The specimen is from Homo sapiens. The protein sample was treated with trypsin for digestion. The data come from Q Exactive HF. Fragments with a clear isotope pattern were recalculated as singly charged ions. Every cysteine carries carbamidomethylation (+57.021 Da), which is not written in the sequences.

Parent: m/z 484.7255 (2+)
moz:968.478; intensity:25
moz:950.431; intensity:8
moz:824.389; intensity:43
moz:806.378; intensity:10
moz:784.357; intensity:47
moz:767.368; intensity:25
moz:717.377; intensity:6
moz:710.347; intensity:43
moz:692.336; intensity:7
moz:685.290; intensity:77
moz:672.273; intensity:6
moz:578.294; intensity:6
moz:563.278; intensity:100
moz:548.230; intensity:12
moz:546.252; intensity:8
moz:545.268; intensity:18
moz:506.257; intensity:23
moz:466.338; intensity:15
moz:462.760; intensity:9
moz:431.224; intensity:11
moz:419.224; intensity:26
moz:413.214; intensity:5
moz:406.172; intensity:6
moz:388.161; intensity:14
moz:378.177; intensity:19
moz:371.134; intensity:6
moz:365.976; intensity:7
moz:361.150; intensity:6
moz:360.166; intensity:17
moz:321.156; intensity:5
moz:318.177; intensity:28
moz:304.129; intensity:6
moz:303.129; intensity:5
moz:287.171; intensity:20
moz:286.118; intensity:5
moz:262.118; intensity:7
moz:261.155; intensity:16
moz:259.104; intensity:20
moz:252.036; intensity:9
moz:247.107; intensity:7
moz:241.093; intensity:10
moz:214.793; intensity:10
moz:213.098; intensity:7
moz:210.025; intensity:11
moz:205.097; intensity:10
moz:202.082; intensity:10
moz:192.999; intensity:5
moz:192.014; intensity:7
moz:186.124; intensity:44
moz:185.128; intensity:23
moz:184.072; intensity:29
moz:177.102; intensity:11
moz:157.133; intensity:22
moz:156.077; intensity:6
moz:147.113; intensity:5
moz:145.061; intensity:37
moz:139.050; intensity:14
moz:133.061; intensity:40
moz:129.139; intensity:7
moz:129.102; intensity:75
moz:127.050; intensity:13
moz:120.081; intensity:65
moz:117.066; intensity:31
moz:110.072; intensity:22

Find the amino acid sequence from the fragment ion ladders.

Precursor record: m/z 484.7255 | charge 2+ | neutral mass 967.436 Da.

Stepping through the y ions from the C-terminus, beginning from water plus a proton (19.018):
y1 133.061: +114.043 = N
y2 261.155: +128.094 = K
y3 318.177: +57.022 = G
y4 419.224: +101.047 = T
y5 506.257: +87.033 = S
y6 563.278: +57.021 = G
y7 710.347: +147.069 = F
y8 767.368: +57.021 = G
y9 824.389: +57.021 = G
Step from the final y ion to the whole peptide (MH+): 144.05 = maybe G + S; order not shown

For the b series, read from the N-terminus and start from a proton (1.007):
b2 145.061: +144.054 = maybe G + S; order not shown
b3 202.082: +57.021 = G
b4 259.104: +57.022 = G
b5 406.172: +147.068 = F

Result: <144.054>GGFGSTGKN, incomplete where a mass is shown.

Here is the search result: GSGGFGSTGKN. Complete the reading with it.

Gap 144.054 -> GS (144.053)
Peptide mass: 967.436 Da (calculated).

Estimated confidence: firm
Assignments: 117.066: a2, 120.081: immonium F, 127.050: b2-H2O, 133.061: y1, 145.061: b2, 177.102: int(GF-CO), 184.072: b3-H2O, 186.124: int(GK), 202.082: b3, 205.097: int(GF), 241.093: b4-H2O, 259.104: b4, 261.155: y2, 262.118: int(GGF), 287.171: int(TGK), 303.129: int(GSTG), 318.177: y3, 378.177: a5, 388.161: b5-H2O, 406.172: b5, 419.224: y4, 506.257: y5, 545.268: y6-H2O, 546.252: y6-NH3, 563.278: y6, 692.336: y7-H2O, 710.347: y7, 767.368: y8, 806.378: y9-H2O, 824.389: y9